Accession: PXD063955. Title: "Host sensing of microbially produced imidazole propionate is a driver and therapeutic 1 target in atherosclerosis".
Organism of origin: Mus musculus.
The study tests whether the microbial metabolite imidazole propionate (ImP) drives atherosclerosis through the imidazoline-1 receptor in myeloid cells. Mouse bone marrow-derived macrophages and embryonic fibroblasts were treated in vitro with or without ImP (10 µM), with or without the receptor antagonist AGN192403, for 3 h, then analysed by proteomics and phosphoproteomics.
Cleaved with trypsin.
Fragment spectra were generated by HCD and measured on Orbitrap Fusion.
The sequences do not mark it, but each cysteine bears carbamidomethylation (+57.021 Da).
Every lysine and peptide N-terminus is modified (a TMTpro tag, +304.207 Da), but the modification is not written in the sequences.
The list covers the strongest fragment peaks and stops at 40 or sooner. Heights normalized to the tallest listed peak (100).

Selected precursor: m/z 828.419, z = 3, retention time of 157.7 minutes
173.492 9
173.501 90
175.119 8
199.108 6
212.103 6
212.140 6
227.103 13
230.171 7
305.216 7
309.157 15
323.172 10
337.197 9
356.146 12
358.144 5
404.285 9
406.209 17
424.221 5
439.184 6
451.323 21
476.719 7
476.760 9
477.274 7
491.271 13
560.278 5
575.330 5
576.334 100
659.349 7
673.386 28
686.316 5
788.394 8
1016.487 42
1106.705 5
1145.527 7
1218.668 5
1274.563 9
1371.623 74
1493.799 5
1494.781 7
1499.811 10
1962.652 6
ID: VGDPPQTLPEEPMEVQGAER
Estimated confidence: 99%
Modifications: only the fixed ones; Elemental formula: C100[13C]7H172N26[15N]2O37S; Calculated monoisotopic mass: 2482.2334 Da; Intensity explained: 58%; Cleavages seen: 11 of 19
Fragment ions: 175.119 (y1+ +R), 560.278 (y5+), 659.349 (y6+ +V), 788.394 (y7+ +E), 1016.487 (y9+ +PM), 1145.527 (y10+ +E), 1274.563 (y11+ +E), 1371.623 (y12+ +P), 686.316 (y12++), 404.285 (b1+ +V), 576.334 (b3+ +GD), 673.386 (b4+ +P), 199.108 (int. PE-CO), 227.103 (int. PE), 323.172 (int. PPQ), 356.146 (int. PEE), 358.144 (int. EPM), 424.221 (int. PPQT), 305.216 (whole tag)